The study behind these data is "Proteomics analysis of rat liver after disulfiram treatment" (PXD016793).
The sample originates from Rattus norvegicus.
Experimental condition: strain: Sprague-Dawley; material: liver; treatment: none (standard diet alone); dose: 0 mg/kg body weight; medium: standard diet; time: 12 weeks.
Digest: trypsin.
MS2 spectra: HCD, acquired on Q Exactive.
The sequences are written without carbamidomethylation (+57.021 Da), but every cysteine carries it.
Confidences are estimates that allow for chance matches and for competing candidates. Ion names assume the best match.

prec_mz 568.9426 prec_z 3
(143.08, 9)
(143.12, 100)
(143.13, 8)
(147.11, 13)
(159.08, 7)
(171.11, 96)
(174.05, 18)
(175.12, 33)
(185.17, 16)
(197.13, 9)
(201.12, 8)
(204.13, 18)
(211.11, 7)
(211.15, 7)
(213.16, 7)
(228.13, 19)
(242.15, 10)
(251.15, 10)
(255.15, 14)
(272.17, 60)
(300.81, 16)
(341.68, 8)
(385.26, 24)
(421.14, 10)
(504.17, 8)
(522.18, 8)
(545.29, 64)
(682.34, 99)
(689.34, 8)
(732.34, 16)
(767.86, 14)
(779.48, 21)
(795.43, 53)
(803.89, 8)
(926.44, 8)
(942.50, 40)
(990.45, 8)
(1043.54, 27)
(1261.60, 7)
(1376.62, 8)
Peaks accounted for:
175.12  y1 +R
272.17  y2 +P
385.26  y3 +L
545.29  y4 +C
682.34  y5 +H
341.68  y5^2
795.43  y6 +L
942.50  y7 +F
1043.54  y8 +T
1261.60  y9 +W[+31.9898]
1376.62  y10 +D
732.34  y11^2 +S
767.86  y12^2 +A
171.11  b2 +VA
242.15  b3 +A
255.15  y2-NH3
143.12  a2
143.08  int. AA
159.08  int. AS
211.15  int. LP
251.15  int. LH
421.14  int. SDW[+31.9898]
522.18  int. SDW[+31.9898]T
Interpretation: VAASDW[+31.9898]TFLHCLPR, high, 85% / another sequence or form, very low, 15%
Mods: dioxidation on W6 | Formula: C76H113N21O22S | Calculated mass: 1703.8090 Da | Cleavages seen: 12 of 13 | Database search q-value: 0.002 | Species: Rattus norvegicus | Measured neutral mass: 1703.806 Da | Order not shown by the fragments: V1-A2